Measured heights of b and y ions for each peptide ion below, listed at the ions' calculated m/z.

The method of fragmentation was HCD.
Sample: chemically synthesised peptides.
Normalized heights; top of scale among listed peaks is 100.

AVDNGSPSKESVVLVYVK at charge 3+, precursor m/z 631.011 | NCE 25
147.113 5 y1
171.113 18 b2
246.181 2 y2
286.140 5 b3
360.736 2 y6²⁺
409.245 2 y3
508.313 7 y4
536.749 2 b11²⁺
544.236 1 b6
586.283 4 b12²⁺
621.397 11 y5
635.817 2 b13²⁺
674.398 14 y12²⁺
717.914 6 y13²⁺
720.465 16 y6
746.424 11 y14²⁺
803.446 16 y15²⁺
819.534 4 y7
860.959 100 y16²⁺
906.566 2 y8
910.494 1 y17²⁺
1035.609 2 y9
1072.491 2 b11
1171.559 4 b12

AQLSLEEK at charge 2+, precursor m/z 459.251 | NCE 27
147.113 3 y1
200.103 72 b2
276.155 13 y2
303.161 1 y5²⁺
313.187 6 b3
359.703 1 y6²⁺
400.219 1 b4
405.198 7 y3
423.732 2 y7²⁺
513.303 1 b5
518.282 8 y4
605.314 43 y5
642.346 1 b6
718.398 100 y6
771.388 1 b7
846.457 1 y7

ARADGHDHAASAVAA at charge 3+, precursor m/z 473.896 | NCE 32
161.092 64 y2
414.210 4 b4
430.692 56 b8²⁺
466.210 67 b9²⁺
501.729 88 b10²⁺
545.245 70 b11²⁺
580.763 100 b12²⁺
630.297 34 b13²⁺
723.317 16 b7

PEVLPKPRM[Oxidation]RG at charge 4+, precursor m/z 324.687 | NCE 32
227.103 100 b2
232.140 2 y2
286.497 4 y7³⁺
316.668 24 y5²⁺
324.192 1 y8³⁺
326.171 69 b3
379.176 1 y3
380.716 8 y6²⁺
429.242 48 y7²⁺
439.255 8 b4
485.784 10 y8²⁺
535.319 2 y9²⁺
536.308 2 b5
632.330 1 y5

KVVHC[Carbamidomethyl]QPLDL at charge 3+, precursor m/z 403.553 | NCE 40
132.102 100 y1
228.171 4 b2
232.653 6 b4²⁺
247.129 27 y2
312.668 35 b5²⁺
327.239 7 b3
376.697 33 b6²⁺
425.224 7 b7²⁺
464.298 25 b4
624.329 16 b5
752.387 18 b6

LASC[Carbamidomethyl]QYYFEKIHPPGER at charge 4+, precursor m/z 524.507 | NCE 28
175.119 11 y1
185.128 41 b2
272.160 3 b3
278.148 27 y5²⁺
346.677 6 y6²⁺
467.267 10 y8²⁺
512.593 8 y12³⁺
531.788 8 y9²⁺
555.289 36 y5
605.322 25 y10²⁺
608.623 16 y14³⁺
637.633 100 y15³⁺
661.312 53 y16³⁺
686.854 22 y11²⁺
692.347 9 y6
832.415 16 y13²⁺

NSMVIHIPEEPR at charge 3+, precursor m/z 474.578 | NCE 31
175.119 7 y1
202.082 10 b2
272.172 23 y2
314.158 22 y5²⁺
333.123 4 b3
401.214 9 y3
432.191 1 b4
439.230 12 y7²⁺
495.772 13 y8²⁺
530.257 6 y4
545.306 12 y9²⁺
610.826 9 y10²⁺
627.310 100 y5
654.342 6 y11²⁺
682.334 2 b6
740.394 21 y6
877.453 11 y7
990.537 3 y8

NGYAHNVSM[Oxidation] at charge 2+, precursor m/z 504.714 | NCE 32
166.053 100 y1
172.072 15 b2
253.085 61 y2
335.135 10 b3
543.231 8 b5
603.255 8 y5
657.274 21 b6
674.293 14 y6
756.342 10 b7

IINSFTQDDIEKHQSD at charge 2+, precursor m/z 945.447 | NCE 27
227.175 18 b2
341.218 18 b3
349.135 12 y3
428.250 15 b4
486.194 29 y4
575.319 9 b5
614.289 25 y5
676.366 3 b6
731.826 5 y12²⁺
743.332 20 y6
771.383 4 b13²⁺
775.342 20 y13²⁺
804.425 3 b7
832.363 100 y14²⁺
835.413 69 b14²⁺
856.416 13 y7
878.929 26 b15²⁺
888.905 22 y15²⁺
971.443 24 y8
1086.470 16 y9
1214.528 13 y10
1315.576 39 y11
1462.645 5 y12